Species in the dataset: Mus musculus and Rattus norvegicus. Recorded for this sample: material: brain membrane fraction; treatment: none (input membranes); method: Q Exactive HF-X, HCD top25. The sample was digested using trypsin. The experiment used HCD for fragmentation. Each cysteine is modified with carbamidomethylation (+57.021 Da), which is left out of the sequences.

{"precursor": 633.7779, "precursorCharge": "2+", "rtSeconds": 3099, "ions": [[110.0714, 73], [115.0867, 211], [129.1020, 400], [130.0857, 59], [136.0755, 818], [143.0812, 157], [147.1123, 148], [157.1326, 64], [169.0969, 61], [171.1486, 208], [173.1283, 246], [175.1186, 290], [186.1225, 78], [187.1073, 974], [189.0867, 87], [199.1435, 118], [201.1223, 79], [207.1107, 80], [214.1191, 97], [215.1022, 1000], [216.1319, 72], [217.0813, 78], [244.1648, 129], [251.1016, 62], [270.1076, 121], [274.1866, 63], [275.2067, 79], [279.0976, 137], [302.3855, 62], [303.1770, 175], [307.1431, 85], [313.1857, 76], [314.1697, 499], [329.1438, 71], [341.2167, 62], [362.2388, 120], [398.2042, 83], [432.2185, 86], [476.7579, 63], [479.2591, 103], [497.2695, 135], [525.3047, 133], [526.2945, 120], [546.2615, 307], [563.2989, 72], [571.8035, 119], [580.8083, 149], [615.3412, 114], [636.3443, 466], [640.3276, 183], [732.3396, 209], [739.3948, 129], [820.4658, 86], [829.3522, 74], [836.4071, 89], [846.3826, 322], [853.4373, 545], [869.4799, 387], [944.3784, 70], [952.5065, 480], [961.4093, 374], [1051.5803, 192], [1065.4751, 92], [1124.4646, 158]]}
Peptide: AAYDNWNEQR - 99%
Mods: none; Molecular formula: C54H75N17O19; Explained intensity: 26%; Bond coverage: 8 of 9; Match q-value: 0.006; Precursor neutral mass: 1265.541 Da; Order not shown by the fragments: none
Assigned peaks: [(115.0867, "a2"), (136.0755, "Imm-Y"), (143.0812, "b2"), (175.1186, "y1"), (303.1770, "y2"), (432.2185, "y3"), (546.2615, "y4"), (732.3396, "y5"), (829.3522, "y6-NH3"), (846.3826, "y6"), (944.3784, "y7-NH3"), (961.4093, "y7"), (1124.4646, "y8")]